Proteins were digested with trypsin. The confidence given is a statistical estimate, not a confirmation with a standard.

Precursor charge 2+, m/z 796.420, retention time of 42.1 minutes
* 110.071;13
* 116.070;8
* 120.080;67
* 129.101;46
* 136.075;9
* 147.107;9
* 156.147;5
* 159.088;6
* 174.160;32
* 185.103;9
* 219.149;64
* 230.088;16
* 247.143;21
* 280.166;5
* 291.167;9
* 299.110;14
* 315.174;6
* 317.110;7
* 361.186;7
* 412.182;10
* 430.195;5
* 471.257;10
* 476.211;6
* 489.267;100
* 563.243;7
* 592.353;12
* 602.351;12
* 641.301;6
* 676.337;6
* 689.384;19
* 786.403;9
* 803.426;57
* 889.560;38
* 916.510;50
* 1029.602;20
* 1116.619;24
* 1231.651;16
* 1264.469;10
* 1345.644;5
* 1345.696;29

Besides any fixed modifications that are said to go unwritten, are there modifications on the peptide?
Negative.

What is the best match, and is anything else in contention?
FVNDSLINSLPTGSK [almost certain]

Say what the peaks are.
489.267 y5, 120.080 F immonium, 219.149 a2, 803.426 y8, 916.510 y9, 129.101 y1-H2O, 1345.696 y13, 1116.619 y11, 247.143 b2, 1029.602 y10, 689.384 y7, 1231.651 y12, 602.351 y6, 471.257 y5-H2O, 786.403 y8-NH3, 291.167 y3, 563.243 b5, 317.110 int. NDS, 361.186 b3, 476.211 b4, 676.337 b6, 430.195 int. NDSL